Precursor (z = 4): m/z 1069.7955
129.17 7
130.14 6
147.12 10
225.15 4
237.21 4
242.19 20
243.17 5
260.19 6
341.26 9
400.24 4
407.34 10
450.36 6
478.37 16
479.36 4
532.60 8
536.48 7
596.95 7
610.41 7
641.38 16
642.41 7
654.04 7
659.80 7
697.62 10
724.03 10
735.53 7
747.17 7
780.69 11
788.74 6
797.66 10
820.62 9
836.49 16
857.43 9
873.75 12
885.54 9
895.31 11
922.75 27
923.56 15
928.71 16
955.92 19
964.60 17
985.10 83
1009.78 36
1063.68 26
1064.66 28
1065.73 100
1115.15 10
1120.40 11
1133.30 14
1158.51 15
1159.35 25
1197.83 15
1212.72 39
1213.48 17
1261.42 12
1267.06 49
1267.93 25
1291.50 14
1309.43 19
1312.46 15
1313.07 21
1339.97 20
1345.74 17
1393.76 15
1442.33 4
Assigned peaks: y1-H2O (129.17), y1 (147.12), b2-NH3 (225.15), b2 (242.19), y2 (260.19), b3 (341.26), y3 (407.34), a4 (450.36), b4 (478.37), b4 M+1 (479.36), y9++ (532.60), y4 (536.48), y10++ (596.95), b10++ (610.41), b5 (641.38), b5 M+1 (642.41), y11++ (654.04), b11++ (659.80), y12++ (697.62), b12++ (724.03), y6 (735.53), b13++ (780.69), y14++ (797.66), y7 (836.49), b22+++ (857.43), b15++ (873.75), b24+++ (928.71), y8 (964.60), y9 (1063.68), y30+++ (1115.15), b19++ (1120.40), y20++ (1133.30), y32+++ (1212.72), y33+++ (1267.06), y23++ (1309.43), y34+++ (1312.46), y35+++ (1345.74), y12 (1393.76)
Best candidate: IQVHYYEDGNVQLVSHKDIQDSLTVSNEVQTAKEFIK via the M+1 peak (prob. 0.75); or IQVHYYEDGNVQ[Deamidated]LVSHKDIQDSLTVSNEVQTAKEFIK (prob. 0.05); or anything else (prob. 0.20)
Observed mass: 4275.153 Da (M+1 peak)

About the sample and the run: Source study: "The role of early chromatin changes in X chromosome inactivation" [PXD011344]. organism=Mus musculus. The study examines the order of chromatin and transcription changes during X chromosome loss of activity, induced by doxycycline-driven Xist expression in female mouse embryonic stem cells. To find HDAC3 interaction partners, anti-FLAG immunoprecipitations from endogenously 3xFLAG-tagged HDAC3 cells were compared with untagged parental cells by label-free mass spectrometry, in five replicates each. Recorded for this sample: strain: TX1072 female embryonic stem cell line or derived clone; material: embryonic stem cell nuclear extract; extract: anti-FLAG immunoprecipitation, on-bead digest. The sample was digested using trypsin. Fragment spectra were generated by HCD and measured on Orbitrap Fusion. Expect fragment mass errors of up to 0.5 m/z.